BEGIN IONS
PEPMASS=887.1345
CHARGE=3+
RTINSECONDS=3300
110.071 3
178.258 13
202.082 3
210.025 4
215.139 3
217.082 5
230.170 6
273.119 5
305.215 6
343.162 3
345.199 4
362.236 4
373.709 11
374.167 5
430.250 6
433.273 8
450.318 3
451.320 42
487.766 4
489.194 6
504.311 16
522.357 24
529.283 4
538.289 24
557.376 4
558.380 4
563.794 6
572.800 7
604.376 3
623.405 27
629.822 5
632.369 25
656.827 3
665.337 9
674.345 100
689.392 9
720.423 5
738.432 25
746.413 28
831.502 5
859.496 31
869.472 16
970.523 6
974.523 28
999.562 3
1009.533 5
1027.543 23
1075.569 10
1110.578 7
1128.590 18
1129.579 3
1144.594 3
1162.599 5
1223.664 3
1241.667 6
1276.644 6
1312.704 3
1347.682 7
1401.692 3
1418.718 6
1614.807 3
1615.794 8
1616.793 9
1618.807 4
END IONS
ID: [+304.2071]-GAAQGGLDTSNAALTGTMDTAK[+304.2071]
Confidence: 99%
Mass error: +1.4 ppm | Intensity explained: 63% | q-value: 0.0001 | Protein: Perilipin-4 (Plin4, O88492) | Protein positions: 1005-1026 | Residues whose order the peaks leave open: none
Labelled peaks: y1 at 451.32; y2 at 522.36; y3 at 623.41; y4 at 738.43; y5 at 869.47; y6 at 970.52; y7 at 1027.54; y8 at 1128.59; y9 at 1241.67; y10 at 1312.70; b1 at 362.24; b2 at 433.27; b3 at 504.31; b4 at 632.37; b5 at 689.39; b6 at 746.41; b7 at 859.50; b8 at 974.52; b9 at 1075.57; b10 at 1162.60; b11 at 1276.64; b12 at 1347.68; b13 at 1418.72; y4-H2O at 720.42; y7-H2O at 1009.53; y8-H2O at 1110.58; y9-H2O at 1223.66; b10-H2O at 1144.59; b13-NH3 at 1401.69; a4 at 604.38; a7 at 831.50; internal-SN at 202.08; internal-LT at 215.14; internal-DT at 217.08; internal-SNA at 273.12; internal-GGLD at 343.16; internal-TSNA at 374.17; cleaved tag at 305.22

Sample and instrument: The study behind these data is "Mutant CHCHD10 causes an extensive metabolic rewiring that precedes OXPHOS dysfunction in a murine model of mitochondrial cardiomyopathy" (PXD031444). Taxonomy: Mus musculus. Recorded for this sample: material: heart. Peptides were generated by digestion with trypsin. These are HCD spectra acquired on Orbitrap Fusion Lumos.